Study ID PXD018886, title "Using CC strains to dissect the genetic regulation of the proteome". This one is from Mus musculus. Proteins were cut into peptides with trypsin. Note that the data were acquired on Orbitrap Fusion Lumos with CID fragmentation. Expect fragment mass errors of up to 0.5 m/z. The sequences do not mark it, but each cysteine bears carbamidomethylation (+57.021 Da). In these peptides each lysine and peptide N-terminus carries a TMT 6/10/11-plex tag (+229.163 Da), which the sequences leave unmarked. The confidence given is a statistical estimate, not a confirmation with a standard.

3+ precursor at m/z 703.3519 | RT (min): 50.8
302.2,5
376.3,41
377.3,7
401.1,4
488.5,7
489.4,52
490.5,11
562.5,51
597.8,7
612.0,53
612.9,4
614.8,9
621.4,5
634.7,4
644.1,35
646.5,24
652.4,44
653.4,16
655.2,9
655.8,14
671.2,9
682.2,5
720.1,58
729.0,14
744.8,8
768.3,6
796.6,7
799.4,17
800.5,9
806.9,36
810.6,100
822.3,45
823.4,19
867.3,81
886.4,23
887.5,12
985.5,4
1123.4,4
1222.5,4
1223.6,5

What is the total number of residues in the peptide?
Peptide length = 14 residues.

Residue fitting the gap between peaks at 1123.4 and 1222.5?
That is a gap of 99.1, so it matches valine (V) (residue mass 99.1).

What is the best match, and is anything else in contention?
QCSGCPGM(ox)VSFYIK (0.98)

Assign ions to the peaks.
376.3 (y1); 489.4 (y2); 652.4 (y3); 799.4 (y4); 886.4 (y5); 985.5 (y6); 644.1 (y9²⁺); 822.3 (b5); 1123.4 (b8); 562.5 (b8²⁺); 1222.5 (b9); 612.0 (b9²⁺); 655.2 (b10²⁺); 729.0 (b11²⁺); 810.6 (b12²⁺); 867.3 (b13²⁺); 646.5 (b10-H2O²⁺); 377.3 (y1+i); 490.5 (y2+i); 653.4 (y3+i); 800.5 (y4+i); 823.4 (b5+i); 887.5 (y5+i)

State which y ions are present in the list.
y1, y2, y3, y4, y5, y6 and y9.

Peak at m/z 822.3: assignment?
m/z 822.3 is b5: the first 5 residues (QCSGC), charge 1+.